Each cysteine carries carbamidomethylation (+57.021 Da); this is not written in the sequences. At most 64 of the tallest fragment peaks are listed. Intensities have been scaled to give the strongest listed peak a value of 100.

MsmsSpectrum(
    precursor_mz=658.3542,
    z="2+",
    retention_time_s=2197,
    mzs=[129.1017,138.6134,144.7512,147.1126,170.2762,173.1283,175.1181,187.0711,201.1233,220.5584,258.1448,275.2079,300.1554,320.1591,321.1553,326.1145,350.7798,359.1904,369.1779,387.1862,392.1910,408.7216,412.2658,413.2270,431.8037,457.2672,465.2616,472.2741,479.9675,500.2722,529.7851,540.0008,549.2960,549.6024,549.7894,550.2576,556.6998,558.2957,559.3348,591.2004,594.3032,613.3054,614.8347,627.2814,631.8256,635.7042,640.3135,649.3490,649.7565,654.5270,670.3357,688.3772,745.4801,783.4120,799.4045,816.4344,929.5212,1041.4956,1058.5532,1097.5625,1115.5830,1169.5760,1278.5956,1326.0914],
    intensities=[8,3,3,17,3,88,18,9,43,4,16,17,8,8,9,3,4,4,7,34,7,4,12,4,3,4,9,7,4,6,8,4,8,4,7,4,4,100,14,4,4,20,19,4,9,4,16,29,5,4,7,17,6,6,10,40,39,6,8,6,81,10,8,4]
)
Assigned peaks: 147.1126: y(1)+ +K; 275.2079: y(2)+ +K; 412.2658: y(3)+ +H; 559.3348: y(4)+ +F; 688.3772: y(5)+ +E; 816.4344: y(6)+ +Q; 408.7216: y(6)++; 929.5212: y(7)+ +I; 465.2616: y(7)++; 1058.5532: y(8)+ +E; 529.7851: y(8)++; 1115.5830: y(9)+ +G; 558.2957: y(9)++; 614.8347: y(10)++ +L; 201.1233: b(2)+ +SL; 258.1448: b(3)+ +G; 387.1862: b(4)+ +E; 500.2722: b(5)+ +I; 1041.4956: b(9)+; 129.1017: y(1)-H2O+; 799.4045: y(6)-NH3+; 1097.5625: y(9)-H2O+; 369.1779: b(4)-H2O+; 173.1283: a(2)+; 359.1904: a(4)+; 472.2741: a(5)+; 649.3490: prec-H2O++; 187.0711: internal GE; 300.1554: internal LGE; 413.2270: internal FHK
Assignment: SLGEIQEFHKK
Certainty: very high, 99%
Modifications: none | Molecular formula: C59H94N16O18 | Error: +0.5 ppm | Share of listed intensity explained: 76% | Bond coverage: 10 of 10 | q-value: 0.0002 | Protein: Pre-mRNA-splicing factor sap61 (sap61, O59706) | Organism: Schizosaccharomyces pombe | Residues the ladder does not order: none

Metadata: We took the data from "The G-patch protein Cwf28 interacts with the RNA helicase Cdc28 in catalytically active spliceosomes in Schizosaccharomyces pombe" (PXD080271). The sample is from Schizosaccharomyces pombe. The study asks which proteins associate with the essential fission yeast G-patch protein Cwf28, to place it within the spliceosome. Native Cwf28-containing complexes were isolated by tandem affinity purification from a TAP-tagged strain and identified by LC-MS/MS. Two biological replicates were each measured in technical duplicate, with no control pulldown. Recorded for this sample: strain: h- cwf28-TAP::KanMX4; genotype: Cwf28 C-terminally TAP-tagged; material: tandem affinity purification eluate from cells; treatment: bait: Cwf28-TAP; medium: YE + 5S, 32 °C; extract: tandem affinity purification, tryptic digest. Proteins were digested with trypsin. Peptides were fragmented with HCD and the spectra were recorded on LTQ Orbitrap Elite.